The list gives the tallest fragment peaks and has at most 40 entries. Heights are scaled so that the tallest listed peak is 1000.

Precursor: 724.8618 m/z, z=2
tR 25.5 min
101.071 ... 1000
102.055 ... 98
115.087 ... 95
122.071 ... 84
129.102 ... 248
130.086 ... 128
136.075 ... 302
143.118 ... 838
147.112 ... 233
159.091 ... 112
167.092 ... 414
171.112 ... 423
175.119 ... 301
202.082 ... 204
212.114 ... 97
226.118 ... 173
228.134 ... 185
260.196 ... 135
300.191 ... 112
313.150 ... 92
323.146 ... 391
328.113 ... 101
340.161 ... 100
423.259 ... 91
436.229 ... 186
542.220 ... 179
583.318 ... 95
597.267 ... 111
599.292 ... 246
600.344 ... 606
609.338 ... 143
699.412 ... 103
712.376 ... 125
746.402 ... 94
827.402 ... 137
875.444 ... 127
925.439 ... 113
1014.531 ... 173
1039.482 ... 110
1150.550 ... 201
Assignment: GLQPQNSDWYLK
Reliability: 99%
Could also be: none found
Molecular formula: C66H97N17O20
Mass error: -0.4 ppm
Intensity explained: 49%
Bond coverage: 7 of 11
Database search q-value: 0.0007
Source protein: Ras GTPase-activating-like protein IQGAP1 (IQGAP1, A0A3Q2HXB2)
Residues: 529-540
Species: Equus caballus
Order taken from the database: G1-L2, P4-Q5, N6-D8
Peak identities: Imm-Q = 101.07, y1-H2O = 129.10, y1-NH3 = 130.09, Imm-Y = 136.08, a2 = 143.12, y1 = 147.11, Imm-W = 159.09, b2 = 171.11, y2 = 260.20, int PQN = 340.16, y3 = 423.26, int PQNSD = 542.22, y4 = 609.34, y7 = 925.44, y9 = 1150.55

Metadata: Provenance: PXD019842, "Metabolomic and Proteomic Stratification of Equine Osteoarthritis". The sample was sourced from Equus caballus. The sample: material: synovial fluid; extract: ProteoMiner depleted. Digest: trypsin. MS instrument: Q Exactive.